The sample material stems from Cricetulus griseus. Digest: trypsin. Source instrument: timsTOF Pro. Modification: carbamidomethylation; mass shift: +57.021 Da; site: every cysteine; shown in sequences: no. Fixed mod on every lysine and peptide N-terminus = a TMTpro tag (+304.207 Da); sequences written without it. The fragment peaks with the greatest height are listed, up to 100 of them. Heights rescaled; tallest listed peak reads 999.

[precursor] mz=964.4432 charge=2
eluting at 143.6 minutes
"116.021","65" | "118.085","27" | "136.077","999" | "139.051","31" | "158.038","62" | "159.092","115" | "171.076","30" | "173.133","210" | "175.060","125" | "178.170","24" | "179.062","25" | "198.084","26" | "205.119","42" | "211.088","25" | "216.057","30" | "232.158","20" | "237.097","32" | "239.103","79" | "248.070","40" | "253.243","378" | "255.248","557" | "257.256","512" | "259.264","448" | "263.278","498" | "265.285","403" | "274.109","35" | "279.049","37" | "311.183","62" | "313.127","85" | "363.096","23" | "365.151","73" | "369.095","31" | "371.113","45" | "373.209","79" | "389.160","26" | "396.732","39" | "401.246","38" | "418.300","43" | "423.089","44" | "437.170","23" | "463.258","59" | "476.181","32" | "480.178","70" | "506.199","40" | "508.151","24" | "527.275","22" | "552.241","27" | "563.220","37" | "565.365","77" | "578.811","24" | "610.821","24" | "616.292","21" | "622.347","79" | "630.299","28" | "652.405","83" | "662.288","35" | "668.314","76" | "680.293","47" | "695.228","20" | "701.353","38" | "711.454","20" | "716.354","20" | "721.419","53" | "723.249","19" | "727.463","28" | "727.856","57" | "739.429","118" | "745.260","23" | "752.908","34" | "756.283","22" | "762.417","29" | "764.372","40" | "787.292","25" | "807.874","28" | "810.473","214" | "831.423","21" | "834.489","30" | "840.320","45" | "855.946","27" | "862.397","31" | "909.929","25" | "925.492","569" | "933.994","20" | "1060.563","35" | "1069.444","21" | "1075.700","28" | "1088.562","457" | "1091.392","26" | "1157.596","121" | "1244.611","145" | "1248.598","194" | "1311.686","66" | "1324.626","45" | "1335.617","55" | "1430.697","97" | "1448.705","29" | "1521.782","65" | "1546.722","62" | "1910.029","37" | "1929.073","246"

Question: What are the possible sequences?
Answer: LFSSADYCSLDCSV (0.99)

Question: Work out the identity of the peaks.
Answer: 118.09 y1, 136.08 imm Y, 205.12 y2, 363.10 int DCS, 365.15 y3, 418.30 b1, 437.17 int SADY, 476.18 int CSLD, 480.18 y4, 565.37 b2, 652.41 b3, 662.29 y6-H2O, 680.29 y6, 721.42 b4-H2O, 739.43 b4, 810.47 b5, 840.32 y7, 925.49 b6, 1060.56 a7, 1088.56 b7, 1248.60 b8, 1335.62 b9, 1430.70 b10-H2O, 1448.71 b10

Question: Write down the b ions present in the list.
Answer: b1, b2, b3, b4, b5, b6, b7, b8, b9 and b10.

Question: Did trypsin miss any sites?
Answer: There are none.

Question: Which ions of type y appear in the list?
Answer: y1, y2, y3, y4, y6 and y7.

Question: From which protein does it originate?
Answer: Riboflavin transporter (Slc52a3, G3I8Z6), residues 450 to 463.